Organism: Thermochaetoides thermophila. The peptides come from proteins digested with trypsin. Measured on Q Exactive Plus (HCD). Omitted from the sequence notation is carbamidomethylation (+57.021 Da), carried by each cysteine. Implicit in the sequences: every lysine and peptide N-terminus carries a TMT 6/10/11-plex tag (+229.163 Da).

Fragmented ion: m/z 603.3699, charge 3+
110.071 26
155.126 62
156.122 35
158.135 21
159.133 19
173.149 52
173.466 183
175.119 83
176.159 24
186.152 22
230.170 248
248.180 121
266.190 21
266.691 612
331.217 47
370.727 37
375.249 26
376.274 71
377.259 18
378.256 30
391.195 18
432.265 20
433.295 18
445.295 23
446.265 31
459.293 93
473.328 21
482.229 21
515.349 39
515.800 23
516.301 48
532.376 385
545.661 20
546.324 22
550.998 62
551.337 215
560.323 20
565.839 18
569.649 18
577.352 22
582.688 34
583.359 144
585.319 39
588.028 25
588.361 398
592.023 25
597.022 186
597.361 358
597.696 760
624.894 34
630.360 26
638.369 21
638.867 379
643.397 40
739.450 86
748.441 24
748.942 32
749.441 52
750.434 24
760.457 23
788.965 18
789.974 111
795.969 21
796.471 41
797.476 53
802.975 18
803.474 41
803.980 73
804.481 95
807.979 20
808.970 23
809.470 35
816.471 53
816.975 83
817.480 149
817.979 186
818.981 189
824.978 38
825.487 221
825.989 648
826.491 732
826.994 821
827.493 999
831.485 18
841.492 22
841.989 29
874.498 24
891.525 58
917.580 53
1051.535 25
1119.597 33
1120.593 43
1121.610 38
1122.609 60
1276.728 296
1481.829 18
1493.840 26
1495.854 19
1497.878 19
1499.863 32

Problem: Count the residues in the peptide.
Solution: Residues: 9.

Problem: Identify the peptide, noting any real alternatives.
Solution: TTQKPFDKR (firm, 99%)

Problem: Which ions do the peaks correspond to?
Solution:
- 597.696: precursor-NH3^3+
- 266.691: y(2)^2+
- 532.376: y(2)
- 638.867: b(7)^2+
- 597.361: precursor-H2O^3+
- 1276.728: b(7)
- 230.170: whole tag
- 459.293: b(4)^2+
- 739.450: y(8)^2+
- 175.119: y(1)
- 891.525: y(5)
- 917.580: b(4)
- 331.217: b(1)
- 515.349: y(2)-NH3
- 624.894: y(6)^2+
- 446.265: y(5)^2+
- 630.360: b(7)-NH3^2+
- 874.498: y(5)-NH3
- 432.265: b(2)
- 560.323: b(3)

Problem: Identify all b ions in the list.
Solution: b1, b2, b3, b4 and b7.

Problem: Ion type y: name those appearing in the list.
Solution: y1, y2, y5, y6 and y8.